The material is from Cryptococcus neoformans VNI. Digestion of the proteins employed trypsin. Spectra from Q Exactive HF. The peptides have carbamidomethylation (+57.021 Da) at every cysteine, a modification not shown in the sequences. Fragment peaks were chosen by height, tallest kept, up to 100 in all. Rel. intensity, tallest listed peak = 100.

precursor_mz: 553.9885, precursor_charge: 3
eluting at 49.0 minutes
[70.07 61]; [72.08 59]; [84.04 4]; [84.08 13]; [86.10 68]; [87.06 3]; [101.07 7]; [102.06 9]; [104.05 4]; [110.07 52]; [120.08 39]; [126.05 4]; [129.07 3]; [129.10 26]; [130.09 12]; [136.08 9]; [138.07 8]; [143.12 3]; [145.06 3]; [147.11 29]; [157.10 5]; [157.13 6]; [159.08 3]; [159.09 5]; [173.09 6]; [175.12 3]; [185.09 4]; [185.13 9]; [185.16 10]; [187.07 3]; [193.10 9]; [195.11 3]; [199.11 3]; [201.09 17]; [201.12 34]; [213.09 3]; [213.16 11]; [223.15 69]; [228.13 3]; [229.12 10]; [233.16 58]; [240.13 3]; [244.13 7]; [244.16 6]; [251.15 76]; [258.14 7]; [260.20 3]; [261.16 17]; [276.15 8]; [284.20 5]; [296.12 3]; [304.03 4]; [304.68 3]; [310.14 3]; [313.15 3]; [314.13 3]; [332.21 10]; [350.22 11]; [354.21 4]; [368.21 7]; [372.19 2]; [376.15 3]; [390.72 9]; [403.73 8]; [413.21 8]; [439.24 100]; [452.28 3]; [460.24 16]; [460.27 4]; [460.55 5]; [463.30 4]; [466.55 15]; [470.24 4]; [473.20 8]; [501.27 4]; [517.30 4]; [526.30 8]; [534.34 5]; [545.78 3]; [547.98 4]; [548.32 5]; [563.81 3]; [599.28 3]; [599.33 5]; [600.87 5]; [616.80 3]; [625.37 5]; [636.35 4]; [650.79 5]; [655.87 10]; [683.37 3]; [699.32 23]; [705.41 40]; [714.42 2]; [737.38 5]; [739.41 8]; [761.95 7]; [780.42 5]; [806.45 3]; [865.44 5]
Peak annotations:
147.11	y1 +K
276.15	y2 +E
460.24	y4 +PS
563.81	y11²⁺
599.33	y12²⁺ +A
655.87	y13²⁺ +I
705.41	y14²⁺ +V
761.95	y15²⁺ +I
251.15	b2 +HI
350.22	b3 +V
463.30	b4 +I
534.34	b5 +A
452.28	b9²⁺
600.87	b12²⁺ +PTV
129.10	y1-H2O
130.09	y1-NH3
258.14	y2-H2O
173.09	y3-H2O²⁺
332.21	b3-H2O
223.15	a2
547.98	parent-H2O³⁺
548.32	parent-NH3³⁺
157.10	VG internal
157.13	IA-CO internal
185.09	PS internal
185.13	IA internal
185.16	IV-CO internal
199.11	PT internal
201.12	TV internal
213.16	IV internal
228.13	AVG internal
284.20	VIA internal
296.12	PSE-H2O internal
314.13	PSE internal
70.07	imm(P)
72.08	imm(V)
84.04	imm(E-H2O)
84.08	imm(K-NH3)
86.10	imm(L/I)
102.06	imm(E)
110.07	imm(H)
Interpretation: HIVIAVGGRPTVPSEK (very strong, 99%)
Formula: C74H126N22O21
Precursor error: -1.9 ppm
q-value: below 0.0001
Species: Cryptococcus neoformans
Residues the ladder does not order: V6-R9, P10-V12, P13-S14
Probably mixed in: SGVGAGYAADLK/2 at m/z 554.78, with b2 145.06, b3 244.13, y2 260.20, b5 372.19, y5 517.30, y7 737.38, y9 865.44